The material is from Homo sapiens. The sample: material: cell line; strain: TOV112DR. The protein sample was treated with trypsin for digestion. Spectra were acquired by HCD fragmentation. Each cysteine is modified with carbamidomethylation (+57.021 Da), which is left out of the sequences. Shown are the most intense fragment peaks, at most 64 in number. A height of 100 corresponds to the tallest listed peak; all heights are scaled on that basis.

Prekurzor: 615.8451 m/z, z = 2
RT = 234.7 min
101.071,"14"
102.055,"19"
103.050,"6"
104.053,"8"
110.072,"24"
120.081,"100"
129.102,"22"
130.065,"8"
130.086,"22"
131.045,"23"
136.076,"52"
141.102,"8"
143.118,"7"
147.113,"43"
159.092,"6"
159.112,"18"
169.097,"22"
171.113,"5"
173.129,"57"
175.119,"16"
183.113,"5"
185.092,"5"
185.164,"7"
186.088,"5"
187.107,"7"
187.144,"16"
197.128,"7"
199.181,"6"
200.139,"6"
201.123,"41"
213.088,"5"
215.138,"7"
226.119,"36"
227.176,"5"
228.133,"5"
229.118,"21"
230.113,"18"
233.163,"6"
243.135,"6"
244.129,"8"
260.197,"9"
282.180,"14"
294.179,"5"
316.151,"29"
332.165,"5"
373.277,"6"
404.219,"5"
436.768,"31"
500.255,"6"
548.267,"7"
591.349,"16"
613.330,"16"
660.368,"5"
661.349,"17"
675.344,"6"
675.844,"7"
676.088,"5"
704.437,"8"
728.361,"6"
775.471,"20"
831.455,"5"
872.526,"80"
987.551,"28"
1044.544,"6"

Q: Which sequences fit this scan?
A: (+43.01)-SIDPALSMLIK (0.99)

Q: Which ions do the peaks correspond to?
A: 103.050 [a(1)] | 104.053 [M immonium] | 129.102 [y(1)-H2O] | 130.086 [y(1)-NH3] | 131.045 [b(1)] | 147.113 [y(1)] | 226.119 [b(2)-H2O] | 244.129 [b(2)] | 260.197 [y(2)] | 282.180 [internal PAL] | 332.165 [internal LSM] | 373.277 [y(3)] | 436.768 [y(8)^2] | 500.255 [internal PALSM] | 591.349 [y(5)] | 704.437 [y(6)] | 775.471 [y(7)] | 872.526 [y(8)] | 987.551 [y(9)]

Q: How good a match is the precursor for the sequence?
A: Calculated m/z: 615.8418; error: +5.4 ppm.

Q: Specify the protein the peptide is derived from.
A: ESF1 homolog (ESF1, Q9H501), residues 823 to 833.

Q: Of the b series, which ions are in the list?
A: b1 and b2.

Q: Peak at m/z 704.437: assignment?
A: m/z 704.437 is y(6): the last 6 residues (LSMLIK), charge 1+.